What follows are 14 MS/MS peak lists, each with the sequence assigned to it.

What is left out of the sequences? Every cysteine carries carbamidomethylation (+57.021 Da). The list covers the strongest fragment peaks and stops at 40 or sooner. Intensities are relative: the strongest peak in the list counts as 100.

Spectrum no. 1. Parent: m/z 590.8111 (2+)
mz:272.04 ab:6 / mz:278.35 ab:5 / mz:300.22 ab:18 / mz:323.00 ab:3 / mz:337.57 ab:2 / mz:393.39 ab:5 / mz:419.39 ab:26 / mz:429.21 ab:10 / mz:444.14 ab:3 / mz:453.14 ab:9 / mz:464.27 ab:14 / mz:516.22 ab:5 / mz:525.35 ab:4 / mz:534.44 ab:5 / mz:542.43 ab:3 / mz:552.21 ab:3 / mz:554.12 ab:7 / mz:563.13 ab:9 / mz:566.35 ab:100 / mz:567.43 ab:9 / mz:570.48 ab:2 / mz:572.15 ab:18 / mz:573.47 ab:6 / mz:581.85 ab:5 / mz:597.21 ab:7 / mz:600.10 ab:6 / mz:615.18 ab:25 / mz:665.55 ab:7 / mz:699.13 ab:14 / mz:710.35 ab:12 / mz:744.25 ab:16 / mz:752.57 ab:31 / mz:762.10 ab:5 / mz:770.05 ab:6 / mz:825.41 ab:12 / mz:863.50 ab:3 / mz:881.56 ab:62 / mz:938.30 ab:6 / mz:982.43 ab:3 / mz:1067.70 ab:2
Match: IWESVFPFR
Posterior probability: 0.99
Not ruled out: n/a
Peaks accounted for: 300.22 b2; 419.39 y3; 429.21 b3; 516.22 b4; 534.44 y8++; 566.35 y4; 567.43 y4 iso1; 581.85 prec-H2O++; 597.21 b5-H2O; 615.18 b5; 665.55 y5; 744.25 b6-H2O; 752.57 y6; 863.50 y7-H2O; 881.56 y7; 1067.70 y8

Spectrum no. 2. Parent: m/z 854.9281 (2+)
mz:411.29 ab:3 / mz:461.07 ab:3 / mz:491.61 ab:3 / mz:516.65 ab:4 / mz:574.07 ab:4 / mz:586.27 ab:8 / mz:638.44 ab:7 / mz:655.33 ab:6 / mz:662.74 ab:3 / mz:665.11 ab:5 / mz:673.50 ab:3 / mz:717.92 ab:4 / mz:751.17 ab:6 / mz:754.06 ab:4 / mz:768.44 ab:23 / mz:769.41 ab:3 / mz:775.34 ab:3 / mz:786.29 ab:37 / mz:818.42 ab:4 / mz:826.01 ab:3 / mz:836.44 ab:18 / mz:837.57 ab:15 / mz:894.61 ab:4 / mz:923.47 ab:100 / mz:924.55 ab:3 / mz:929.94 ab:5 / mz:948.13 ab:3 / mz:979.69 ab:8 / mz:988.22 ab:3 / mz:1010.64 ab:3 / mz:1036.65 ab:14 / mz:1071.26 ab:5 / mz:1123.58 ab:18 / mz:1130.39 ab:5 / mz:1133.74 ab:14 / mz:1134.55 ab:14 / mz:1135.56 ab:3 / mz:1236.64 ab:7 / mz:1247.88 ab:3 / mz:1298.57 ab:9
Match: DSAAQLSLPSTFGTASR
Posterior probability: 0.99
Not ruled out: n/a
Peaks accounted for: 586.27 b6; 638.44 y6; 655.33 b7-H2O; 673.50 b7; 754.06 y15++; 768.44 b8-H2O; 786.29 b8; 923.47 y9; 924.55 y9 iso1; 1036.65 y10; 1123.58 y11; 1236.64 y12

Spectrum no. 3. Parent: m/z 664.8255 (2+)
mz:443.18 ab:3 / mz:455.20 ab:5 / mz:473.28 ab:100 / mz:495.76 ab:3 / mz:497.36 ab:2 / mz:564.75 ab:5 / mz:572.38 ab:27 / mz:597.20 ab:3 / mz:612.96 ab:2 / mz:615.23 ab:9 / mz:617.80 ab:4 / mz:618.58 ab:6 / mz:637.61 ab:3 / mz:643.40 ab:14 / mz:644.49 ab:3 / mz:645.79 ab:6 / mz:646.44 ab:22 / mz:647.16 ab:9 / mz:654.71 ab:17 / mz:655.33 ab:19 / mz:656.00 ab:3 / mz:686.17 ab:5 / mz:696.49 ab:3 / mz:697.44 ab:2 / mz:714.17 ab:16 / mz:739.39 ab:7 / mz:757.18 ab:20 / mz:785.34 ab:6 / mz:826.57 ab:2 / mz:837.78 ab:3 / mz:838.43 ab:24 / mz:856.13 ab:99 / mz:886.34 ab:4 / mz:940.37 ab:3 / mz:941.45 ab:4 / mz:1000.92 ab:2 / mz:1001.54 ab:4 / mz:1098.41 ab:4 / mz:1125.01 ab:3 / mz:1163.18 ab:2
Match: GGAAADTAAAVPGDGK
Posterior probability: 0.90
Not ruled out: n/a
Peaks accounted for: 443.18 b6; 455.20 y5-H2O; 473.28 y5; 572.38 y6 or y13++; 597.20 b8-H2O; 615.23 b8; 643.40 y7; 644.49 y7 iso1; 686.17 b9; 714.17 y8; 739.39 b10-H2O; 757.18 b10; 785.34 y9; 838.43 b11-H2O; 856.13 b11; 886.34 y10; 1001.54 y11

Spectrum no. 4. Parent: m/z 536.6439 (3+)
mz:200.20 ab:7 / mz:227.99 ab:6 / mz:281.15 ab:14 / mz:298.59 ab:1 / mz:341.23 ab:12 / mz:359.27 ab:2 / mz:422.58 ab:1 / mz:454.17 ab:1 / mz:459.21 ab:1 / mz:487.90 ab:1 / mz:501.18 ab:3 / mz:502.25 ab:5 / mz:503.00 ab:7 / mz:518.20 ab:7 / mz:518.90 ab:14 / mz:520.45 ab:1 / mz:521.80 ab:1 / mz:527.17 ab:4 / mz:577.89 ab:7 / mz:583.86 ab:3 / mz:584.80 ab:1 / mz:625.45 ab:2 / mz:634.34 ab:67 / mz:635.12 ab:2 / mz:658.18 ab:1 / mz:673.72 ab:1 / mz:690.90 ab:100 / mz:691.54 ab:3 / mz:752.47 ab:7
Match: NLIIRPIDQWPSR
Posterior probability: 0.90
Not ruled out: n/a
Peaks accounted for: 200.20 a2; 227.99 b2; 341.23 b3; 527.17 y4-H2O; 577.89 y9++; 634.34 y10++; 690.90 y11++

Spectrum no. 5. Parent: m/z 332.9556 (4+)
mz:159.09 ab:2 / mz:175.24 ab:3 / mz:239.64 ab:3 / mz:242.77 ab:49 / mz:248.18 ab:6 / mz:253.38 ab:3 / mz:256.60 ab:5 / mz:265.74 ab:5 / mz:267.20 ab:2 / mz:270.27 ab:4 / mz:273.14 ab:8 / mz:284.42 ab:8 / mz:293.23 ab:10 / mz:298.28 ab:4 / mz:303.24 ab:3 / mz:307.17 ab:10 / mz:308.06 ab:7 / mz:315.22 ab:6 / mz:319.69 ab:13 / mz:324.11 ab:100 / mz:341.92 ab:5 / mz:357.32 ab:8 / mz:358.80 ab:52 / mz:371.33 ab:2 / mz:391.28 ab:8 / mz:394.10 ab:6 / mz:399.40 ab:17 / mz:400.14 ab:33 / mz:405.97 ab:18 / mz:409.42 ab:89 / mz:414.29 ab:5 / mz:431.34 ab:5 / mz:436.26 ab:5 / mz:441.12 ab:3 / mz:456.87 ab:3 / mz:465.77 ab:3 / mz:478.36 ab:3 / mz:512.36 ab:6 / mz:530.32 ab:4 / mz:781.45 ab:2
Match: IRELTSVVQKR
Posterior probability: 0.99
Not ruled out: n/a
Peaks accounted for: 175.24 y1; 270.27 b2; 303.24 y2; 307.17 b5++; 315.22 y5++; 358.80 y6++; 371.33 a3; 399.40 b3; 400.14 b7++; 405.97 y10+++; 409.42 y7++; 414.29 y3-NH3; 431.34 y3; 465.77 y8++

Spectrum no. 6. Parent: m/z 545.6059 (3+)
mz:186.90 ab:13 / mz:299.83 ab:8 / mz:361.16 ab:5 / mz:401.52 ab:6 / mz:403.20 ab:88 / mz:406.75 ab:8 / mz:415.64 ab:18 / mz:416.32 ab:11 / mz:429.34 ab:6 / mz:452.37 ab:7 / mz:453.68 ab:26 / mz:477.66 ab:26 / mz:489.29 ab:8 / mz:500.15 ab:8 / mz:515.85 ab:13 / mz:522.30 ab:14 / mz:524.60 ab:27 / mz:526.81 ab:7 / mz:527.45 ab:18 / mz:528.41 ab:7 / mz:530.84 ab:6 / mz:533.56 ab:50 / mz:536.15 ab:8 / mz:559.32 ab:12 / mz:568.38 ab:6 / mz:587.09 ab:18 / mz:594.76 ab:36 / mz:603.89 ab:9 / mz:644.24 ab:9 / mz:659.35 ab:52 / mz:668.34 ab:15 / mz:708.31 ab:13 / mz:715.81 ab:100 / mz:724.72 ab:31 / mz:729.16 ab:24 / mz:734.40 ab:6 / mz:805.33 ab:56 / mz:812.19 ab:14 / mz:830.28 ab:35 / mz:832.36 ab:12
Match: GELEASAATPYELQR
Posterior probability: 0.99
Not ruled out: n/a
Peaks accounted for: 186.90 b2; 403.20 y6++; 406.75 b9-H2O++; 415.64 b9++; 416.32 y3; 429.34 b4; 453.68 y7++; 489.29 y8++; 500.15 b5; 515.85 y9-H2O++; 524.60 y9++; 559.32 y10-H2O++ or a6; 568.38 y10++; 587.09 b6; 603.89 y11++; 659.35 y12-H2O++; 668.34 y12++; 708.31 y5; 724.72 y13++; 729.16 b8; 805.33 y6; 812.19 b9-H2O; 830.28 b9

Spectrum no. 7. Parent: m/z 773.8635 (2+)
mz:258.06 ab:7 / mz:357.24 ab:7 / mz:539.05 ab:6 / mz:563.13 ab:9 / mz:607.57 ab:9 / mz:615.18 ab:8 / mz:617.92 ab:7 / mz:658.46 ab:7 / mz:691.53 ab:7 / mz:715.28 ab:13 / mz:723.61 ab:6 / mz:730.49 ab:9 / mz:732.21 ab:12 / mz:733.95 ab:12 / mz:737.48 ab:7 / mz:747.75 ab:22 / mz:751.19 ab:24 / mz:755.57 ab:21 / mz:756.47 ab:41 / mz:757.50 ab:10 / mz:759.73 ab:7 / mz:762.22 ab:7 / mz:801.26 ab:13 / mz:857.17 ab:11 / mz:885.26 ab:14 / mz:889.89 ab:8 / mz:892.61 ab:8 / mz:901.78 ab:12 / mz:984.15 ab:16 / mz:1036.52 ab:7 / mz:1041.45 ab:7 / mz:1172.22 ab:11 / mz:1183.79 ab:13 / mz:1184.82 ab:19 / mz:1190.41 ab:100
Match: DAAVPGEASSVTVESQ
Posterior probability: 0.90
Not ruled out: n/a
Peaks accounted for: 258.06 b3; 357.24 b4; 563.13 y5; 732.21 y7-NH3; 885.26 b10; 1036.52 y10; 1190.41 y12

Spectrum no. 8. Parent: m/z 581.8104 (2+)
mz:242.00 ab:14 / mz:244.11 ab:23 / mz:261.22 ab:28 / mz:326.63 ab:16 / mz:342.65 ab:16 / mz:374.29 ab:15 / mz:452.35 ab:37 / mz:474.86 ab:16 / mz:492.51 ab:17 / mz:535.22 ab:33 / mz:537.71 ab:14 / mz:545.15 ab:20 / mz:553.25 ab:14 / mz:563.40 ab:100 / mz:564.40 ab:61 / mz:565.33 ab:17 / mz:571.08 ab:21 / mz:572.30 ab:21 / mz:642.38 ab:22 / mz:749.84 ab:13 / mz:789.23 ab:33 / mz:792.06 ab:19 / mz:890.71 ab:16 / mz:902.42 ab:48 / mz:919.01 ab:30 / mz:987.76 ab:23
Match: MELFADIVPK
Posterior probability: 0.99
Not ruled out: n/a
Peaks accounted for: 244.11 y2; 261.22 b2; 374.29 b3; 553.25 y5-H2O; 571.08 y5; 642.38 y6; 789.23 y7; 902.42 y8

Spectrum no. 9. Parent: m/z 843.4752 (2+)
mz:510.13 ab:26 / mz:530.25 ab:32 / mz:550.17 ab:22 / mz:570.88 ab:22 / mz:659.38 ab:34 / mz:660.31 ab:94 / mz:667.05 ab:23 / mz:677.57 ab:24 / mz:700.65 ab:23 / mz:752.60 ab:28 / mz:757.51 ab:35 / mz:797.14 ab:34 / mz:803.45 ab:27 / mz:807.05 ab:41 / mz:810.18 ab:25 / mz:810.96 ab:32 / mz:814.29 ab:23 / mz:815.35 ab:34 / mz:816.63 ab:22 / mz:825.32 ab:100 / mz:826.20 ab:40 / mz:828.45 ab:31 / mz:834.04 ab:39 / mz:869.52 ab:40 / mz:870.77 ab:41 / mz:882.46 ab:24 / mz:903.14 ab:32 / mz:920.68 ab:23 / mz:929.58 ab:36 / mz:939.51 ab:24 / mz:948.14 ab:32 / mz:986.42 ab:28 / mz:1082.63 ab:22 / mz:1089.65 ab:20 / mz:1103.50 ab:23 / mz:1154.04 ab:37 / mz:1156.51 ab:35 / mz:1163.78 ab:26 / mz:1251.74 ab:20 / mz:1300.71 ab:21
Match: LISEATAAAGTGLIELR
Posterior probability: 0.90
Not ruled out: n/a
Peaks accounted for: 530.25 y4; 757.51 b8; 828.45 b9; 834.04 prec-H2O++; 929.58 y9; 986.42 b11; 1156.51 b13; 1251.74 b14-H2O

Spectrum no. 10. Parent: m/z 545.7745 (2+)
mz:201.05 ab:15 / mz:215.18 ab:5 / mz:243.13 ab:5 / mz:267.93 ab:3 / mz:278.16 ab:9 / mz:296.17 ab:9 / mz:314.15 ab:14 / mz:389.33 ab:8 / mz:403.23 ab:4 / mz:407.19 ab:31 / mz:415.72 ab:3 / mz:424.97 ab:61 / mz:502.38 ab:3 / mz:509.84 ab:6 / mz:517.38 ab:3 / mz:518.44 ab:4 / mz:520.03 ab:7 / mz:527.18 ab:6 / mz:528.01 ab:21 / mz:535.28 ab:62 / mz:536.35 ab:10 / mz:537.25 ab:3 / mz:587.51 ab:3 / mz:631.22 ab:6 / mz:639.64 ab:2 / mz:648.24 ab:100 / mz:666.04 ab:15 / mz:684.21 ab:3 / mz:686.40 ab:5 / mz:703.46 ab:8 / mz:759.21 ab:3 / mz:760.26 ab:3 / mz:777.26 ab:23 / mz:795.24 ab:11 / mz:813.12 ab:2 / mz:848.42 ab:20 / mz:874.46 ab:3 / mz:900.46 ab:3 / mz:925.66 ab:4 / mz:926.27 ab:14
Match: ELAELQEMK
Posterior probability: 0.99
Not ruled out: n/a
Peaks accounted for: 215.18 a2; 243.13 b2; 278.16 y2; 296.17 b3-H2O; 314.15 b3; 407.19 y3; 415.72 y7-H2O++; 424.97 y7++; 517.38 y4-H2O; 535.28 y4; 536.35 y4 iso1; 631.22 y5-NH3; 648.24 y5; 684.21 b6; 777.26 y6; 795.24 b7-H2O; 848.42 y7

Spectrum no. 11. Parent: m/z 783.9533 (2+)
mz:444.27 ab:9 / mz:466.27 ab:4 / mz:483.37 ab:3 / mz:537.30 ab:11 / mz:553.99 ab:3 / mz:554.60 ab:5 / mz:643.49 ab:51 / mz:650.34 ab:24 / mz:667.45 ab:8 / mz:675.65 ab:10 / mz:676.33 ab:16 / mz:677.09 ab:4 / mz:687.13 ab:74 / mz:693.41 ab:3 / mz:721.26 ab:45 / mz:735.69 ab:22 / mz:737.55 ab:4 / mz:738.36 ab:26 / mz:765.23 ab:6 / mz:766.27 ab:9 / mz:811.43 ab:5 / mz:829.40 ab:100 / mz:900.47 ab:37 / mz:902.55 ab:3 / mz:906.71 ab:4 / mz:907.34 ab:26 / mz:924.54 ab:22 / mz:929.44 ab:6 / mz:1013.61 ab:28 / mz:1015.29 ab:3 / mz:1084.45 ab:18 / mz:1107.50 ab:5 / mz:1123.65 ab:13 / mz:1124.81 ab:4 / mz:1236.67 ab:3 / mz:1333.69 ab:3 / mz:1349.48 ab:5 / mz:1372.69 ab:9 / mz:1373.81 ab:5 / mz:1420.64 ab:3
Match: ALANLALAWPNTIAK
Posterior probability: 0.99
Not ruled out: n/a
Peaks accounted for: 466.27 b5-NH3; 483.37 b5; 537.30 b6-NH3; 643.49 y6; 650.34 b7-NH3; 667.45 b7; 721.26 b8-NH3; 738.36 b8; 811.43 y7-H2O; 829.40 y7; 900.47 y8; 907.34 b9-NH3; 924.54 b9; 1013.61 y9; 1084.45 y10; 1236.67 b12; 1420.64 b14

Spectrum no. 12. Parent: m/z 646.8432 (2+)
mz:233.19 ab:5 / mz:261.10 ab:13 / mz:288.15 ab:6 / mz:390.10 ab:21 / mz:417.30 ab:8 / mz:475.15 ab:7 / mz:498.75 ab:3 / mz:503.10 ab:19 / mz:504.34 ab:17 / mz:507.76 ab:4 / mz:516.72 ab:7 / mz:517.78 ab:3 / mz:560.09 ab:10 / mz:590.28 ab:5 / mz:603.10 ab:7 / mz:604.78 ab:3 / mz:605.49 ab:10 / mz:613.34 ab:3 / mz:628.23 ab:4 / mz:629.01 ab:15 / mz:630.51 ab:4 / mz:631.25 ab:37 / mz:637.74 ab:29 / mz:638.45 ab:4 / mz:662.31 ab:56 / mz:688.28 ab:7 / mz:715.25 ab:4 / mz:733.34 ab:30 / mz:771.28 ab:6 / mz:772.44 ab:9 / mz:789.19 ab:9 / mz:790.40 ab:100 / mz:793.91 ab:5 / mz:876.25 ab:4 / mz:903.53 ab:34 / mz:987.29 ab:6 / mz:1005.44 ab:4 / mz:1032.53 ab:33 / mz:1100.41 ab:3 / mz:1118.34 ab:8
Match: LFEIGAGTSEIR
Posterior probability: 0.99
Not ruled out: n/a
Peaks accounted for: 233.19 a2; 261.10 b2; 288.15 y2; 390.10 b3; 417.30 y3; 475.15 a4; 503.10 b4; 507.76 y10-H2O++; 516.72 y10++; 560.09 b5; 590.28 y11++; 605.49 y5; 613.34 b6-H2O; 631.25 b6; 637.74 prec-H2O++; 662.31 y6; 688.28 b7; 715.25 y7-H2O; 733.34 y7; 771.28 b8-H2O; 772.44 y8-H2O; 789.19 b8; 790.40 y8; 876.25 b9; 903.53 y9; 987.29 b10-H2O; 1005.44 b10; 1032.53 y10; 1100.41 b11-H2O; 1118.34 b11

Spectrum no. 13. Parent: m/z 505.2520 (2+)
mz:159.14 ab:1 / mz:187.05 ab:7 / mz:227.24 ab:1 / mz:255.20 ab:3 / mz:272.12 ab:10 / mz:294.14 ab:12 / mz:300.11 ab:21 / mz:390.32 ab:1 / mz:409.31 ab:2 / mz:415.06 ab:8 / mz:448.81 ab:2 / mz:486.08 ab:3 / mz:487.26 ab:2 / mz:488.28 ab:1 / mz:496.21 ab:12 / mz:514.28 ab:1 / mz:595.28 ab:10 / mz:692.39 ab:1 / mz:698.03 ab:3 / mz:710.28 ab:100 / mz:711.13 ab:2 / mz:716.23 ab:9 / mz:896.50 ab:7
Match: LWDVSDFK
Posterior probability: 0.99
Not ruled out: n/a
Peaks accounted for: 159.14 immonium W; 272.12 a2; 294.14 y2; 300.11 b2; 415.06 b3; 514.28 b4; 595.28 y5; 710.28 y6; 711.13 y6 iso1; 716.23 b6; 896.50 y7

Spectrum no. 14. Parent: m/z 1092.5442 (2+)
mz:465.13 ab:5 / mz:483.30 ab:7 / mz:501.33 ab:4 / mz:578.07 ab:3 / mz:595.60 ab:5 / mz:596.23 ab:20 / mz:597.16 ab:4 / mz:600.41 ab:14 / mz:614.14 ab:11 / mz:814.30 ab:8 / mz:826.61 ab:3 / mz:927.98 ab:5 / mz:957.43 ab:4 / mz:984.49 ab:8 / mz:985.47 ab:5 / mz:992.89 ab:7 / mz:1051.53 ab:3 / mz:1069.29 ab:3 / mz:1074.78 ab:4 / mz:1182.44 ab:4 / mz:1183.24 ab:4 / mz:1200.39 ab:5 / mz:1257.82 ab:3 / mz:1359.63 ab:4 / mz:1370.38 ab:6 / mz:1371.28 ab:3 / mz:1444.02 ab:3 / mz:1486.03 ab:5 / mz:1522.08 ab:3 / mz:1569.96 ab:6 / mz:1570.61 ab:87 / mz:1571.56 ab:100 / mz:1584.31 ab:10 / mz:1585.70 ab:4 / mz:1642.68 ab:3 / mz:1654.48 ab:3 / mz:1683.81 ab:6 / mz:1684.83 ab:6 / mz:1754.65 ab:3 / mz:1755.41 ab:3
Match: TVAASAIPDGWMGLDVGPDAIK
Posterior probability: 0.99
Not ruled out: n/a
Peaks accounted for: 483.30 b6-H2O; 501.33 b6; 596.23 b7-H2O; 597.16 b7-H2O iso1; 600.41 y6; 614.14 b7; 814.30 y8; 984.49 y10; 985.47 y10 iso1; 1051.53 b11-H2O; 1069.29 b11; 1182.44 b12-H2O; 1200.39 b12; 1570.61 y15; 1571.56 y15 iso1; 1683.81 y16; 1684.83 y16 iso1; 1754.65 y17

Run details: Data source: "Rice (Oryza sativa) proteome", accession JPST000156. Sample origin: Oryza sativa. The proteins underwent trypsin digestion. Run on LTQ Orbitrap. Fragments were measured at unit resolution, so match them within 0.5 m/z.